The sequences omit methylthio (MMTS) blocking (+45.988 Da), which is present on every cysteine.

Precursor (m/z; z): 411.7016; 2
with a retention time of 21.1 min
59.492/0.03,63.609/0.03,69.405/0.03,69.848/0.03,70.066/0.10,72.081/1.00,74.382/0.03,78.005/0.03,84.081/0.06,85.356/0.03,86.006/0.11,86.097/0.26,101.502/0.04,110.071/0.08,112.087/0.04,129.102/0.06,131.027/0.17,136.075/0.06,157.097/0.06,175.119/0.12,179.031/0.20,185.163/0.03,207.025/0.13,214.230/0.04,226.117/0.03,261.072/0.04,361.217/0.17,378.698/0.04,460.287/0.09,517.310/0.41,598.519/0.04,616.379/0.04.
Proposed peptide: GCVGVVSR
Confidence in the match: firm, 99%
PTMs: only the fixed ones
Intensity explained: 64%
Cleavages seen: 5 of 7
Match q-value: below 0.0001
Protein match: Succinate--CoA ligase [ADP/GDP-forming] subunit alpha, mitochondrial (LOC103506896, A0A1S3CX11)
Location: 183-190
Organism: Diaphorina citri
Residues the ladder does not order: G1-C2, V6-S7
Peak annotations:
* 72.081 = imm. V
* 112.087 = imm. R-NH3
* 129.102 = int VG-CO
* 157.097 = int VG
* 175.119 = y1
* 179.031 = a2
* 207.025 = b2
* 361.217 = y3
* 460.287 = y4
* 517.310 = y5
* 616.379 = y6

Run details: The sample is from Diaphorina citri. Whole psyllids cryoground, TCA/acetone precipitation, urea/TEAB resuspension, DTT reduction, MMTS alkylation, trypsin digestion, MCX SPE cleanup; LC-MS/MS on a Q Exactive. Proteins were cut into peptides with trypsin. The measurements were made on Q Exactive.